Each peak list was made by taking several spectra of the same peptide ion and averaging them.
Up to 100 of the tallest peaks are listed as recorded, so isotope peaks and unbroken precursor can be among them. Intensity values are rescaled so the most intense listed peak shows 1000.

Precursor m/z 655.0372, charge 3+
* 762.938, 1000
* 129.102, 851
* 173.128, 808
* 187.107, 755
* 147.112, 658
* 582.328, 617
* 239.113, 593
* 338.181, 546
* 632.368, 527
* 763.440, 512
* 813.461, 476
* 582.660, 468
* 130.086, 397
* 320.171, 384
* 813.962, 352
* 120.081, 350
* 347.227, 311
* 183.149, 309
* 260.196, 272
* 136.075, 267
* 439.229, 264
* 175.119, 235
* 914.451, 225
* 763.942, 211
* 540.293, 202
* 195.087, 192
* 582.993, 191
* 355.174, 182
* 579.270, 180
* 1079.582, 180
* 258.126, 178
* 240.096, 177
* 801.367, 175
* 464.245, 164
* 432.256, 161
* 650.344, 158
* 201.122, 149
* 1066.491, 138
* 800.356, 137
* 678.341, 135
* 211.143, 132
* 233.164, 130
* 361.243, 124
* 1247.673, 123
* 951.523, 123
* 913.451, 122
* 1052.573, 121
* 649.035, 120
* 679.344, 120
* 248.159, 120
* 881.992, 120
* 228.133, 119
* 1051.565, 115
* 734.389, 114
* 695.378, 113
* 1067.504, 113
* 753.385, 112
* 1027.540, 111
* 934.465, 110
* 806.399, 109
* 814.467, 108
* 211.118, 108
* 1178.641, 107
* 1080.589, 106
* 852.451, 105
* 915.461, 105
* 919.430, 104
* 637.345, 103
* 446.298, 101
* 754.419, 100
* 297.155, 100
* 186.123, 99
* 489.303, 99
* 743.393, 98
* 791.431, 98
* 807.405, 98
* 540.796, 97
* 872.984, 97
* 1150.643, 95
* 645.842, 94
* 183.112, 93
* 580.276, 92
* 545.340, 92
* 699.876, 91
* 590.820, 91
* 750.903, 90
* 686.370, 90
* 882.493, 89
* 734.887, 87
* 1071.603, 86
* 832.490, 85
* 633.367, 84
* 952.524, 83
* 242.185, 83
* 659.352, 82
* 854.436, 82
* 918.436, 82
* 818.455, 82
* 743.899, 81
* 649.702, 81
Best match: SLHTPSLRPSDVVQVSLK (0.99)
PTMs: none
Monoisotopic mass: 1962.0898 Da
Bond coverage: 10 of 17
Protein match: Protein-glutamine gamma-glutamyltransferase 5 (TGM5, O43548)
Organism: Homo sapiens
Assigned peaks: y1-H2O at 129.102 | y1-NH3 at 130.086 | y1 at 147.112 | a2 at 173.128 | b2-H2O at 183.112 | b2 at 201.122 | y2-H2O at 242.185 | y2 at 260.196 | b3-H2O at 320.171 | b3 at 338.181 | y3 at 347.227 | b4 at 439.229 | y4 at 446.298 | b12++ at 645.842 | p-H2O+++ at 649.035 | b13-H2O++ at 686.370 | b13++ at 695.378 | y14-NH3++ at 754.419 | y14++ at 762.938 | y14++ isotope at 763.440 | y14++ 2nd isotope at 763.942 | y15++ at 813.461 | y15++ isotope at 813.962 | y15++ 2nd isotope at 814.467 | b16++ at 852.451 | y16-H2O++ at 872.984 | y16++ at 881.992 | y16++ isotope at 882.493 | y10 at 1071.603

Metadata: The sample material stems from Homo sapiens. Spectra were acquired by HCD fragmentation.